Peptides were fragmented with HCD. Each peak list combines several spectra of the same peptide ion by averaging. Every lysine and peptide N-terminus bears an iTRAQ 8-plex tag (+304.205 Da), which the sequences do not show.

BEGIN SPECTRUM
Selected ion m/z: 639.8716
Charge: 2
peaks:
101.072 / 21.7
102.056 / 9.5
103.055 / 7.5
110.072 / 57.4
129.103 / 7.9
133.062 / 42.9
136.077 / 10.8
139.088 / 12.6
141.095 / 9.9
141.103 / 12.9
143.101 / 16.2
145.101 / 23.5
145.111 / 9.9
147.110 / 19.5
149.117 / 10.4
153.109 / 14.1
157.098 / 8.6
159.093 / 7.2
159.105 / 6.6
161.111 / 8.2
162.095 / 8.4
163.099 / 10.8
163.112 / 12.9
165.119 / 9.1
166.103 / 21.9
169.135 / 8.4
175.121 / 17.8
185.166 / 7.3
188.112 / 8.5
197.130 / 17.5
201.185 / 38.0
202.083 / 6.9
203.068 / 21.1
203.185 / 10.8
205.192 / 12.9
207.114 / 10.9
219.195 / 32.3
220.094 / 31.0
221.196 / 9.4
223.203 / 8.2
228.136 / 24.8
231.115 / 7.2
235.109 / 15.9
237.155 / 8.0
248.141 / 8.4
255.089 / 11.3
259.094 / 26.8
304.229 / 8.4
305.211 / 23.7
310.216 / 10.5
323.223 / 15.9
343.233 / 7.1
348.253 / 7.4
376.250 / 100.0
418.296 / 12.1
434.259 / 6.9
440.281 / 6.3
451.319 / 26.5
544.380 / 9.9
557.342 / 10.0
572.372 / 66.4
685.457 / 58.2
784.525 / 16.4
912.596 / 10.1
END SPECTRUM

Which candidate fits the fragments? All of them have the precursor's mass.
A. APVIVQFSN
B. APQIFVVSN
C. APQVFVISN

Candidate A.

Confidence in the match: 99%
Interpreted peaks: [(101.072, "imm(Q)"), (133.062, "y1"), (202.083, "y2-H2O"), (203.068, "y2-NH3"), (220.094, "y2"), (305.211, "whole tag"), (310.216, "int(PVI)"), (348.253, "a1"), (376.250, "b1"), (440.281, "int(VIVQ)"), (544.380, "a3"), (572.372, "b3"), (685.457, "b4"), (784.525, "b5"), (912.596, "b6")]